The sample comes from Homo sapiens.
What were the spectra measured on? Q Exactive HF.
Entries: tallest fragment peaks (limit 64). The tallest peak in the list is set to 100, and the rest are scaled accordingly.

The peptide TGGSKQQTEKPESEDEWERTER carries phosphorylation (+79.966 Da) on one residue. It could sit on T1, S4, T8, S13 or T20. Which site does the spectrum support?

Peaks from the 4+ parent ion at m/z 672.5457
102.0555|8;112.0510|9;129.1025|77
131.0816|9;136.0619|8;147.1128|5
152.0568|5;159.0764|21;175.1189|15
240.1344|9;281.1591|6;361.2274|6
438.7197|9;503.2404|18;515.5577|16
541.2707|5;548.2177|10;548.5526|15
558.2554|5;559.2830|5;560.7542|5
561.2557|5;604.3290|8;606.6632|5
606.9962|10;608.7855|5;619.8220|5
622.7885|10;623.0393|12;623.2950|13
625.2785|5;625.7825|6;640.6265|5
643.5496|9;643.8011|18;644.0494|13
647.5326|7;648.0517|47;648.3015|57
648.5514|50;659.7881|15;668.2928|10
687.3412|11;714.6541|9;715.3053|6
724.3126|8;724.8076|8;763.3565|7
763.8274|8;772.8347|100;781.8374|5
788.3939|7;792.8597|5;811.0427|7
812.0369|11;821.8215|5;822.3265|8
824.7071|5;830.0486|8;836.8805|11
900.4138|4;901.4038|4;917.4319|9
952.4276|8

Site = S13; peptide = TGGSKQQTEKPES[Phospho]EDEWERTER. When tested against y12(3+) at 548.2177, b8 at 788.3939 and b9 at 917.4319, the placement at S13 holds and the placement at T8 does not. Checked against y4(2+) at 281.1591, y6(2+) at 438.7197 and y7(2+) at 503.2404: S13 fits, no fit for T20. ion(s): y12(3+) at 548.2177, b7 at 687.3412 and b9 at 917.4319 | fits: S13 | does not fit: S4.

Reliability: 99%
Assignments:
- 102.0555: immonium E
- 131.0816: a2
- 159.0764: b2
- 175.1189: y1
- 281.1591: y4(2+)
- 438.7197: y6(2+)
- 503.2404: y7(2+)
- 541.2707: b6-H2O
- 548.2177: y12(3+)
- 548.5526: y12(3+) iso1
- 559.2830: b6
- 560.7542: y8(2+)
- 561.2557: y8(2+) iso1
- 625.2785: y9(2+)
- 625.7825: y9(2+) iso1
- 648.0517: p-H3PO4(4+)
- 648.3015: p-H3PO4(4+) iso1
- 648.5514: p-H3PO4(4+) iso2
- 659.7881: y10-H3PO4(2+)
- 668.2928: p-NH3(4+)
- 687.3412: b7
- 724.3126: y11-H3PO4(2+)
- 724.8076: y11-H3PO4(2+) iso1
- 772.8347: y12-H3PO4(2+)
- 788.3939: b8
- 792.8597: b15-H3PO4(2+)
- 821.8215: y12(2+)
- 822.3265: y12(2+) iso1
- 836.8805: y13-H3PO4(2+)
- 900.4138: b9-NH3
- 901.4038: y14-H3PO4(2+)
- 917.4319: b9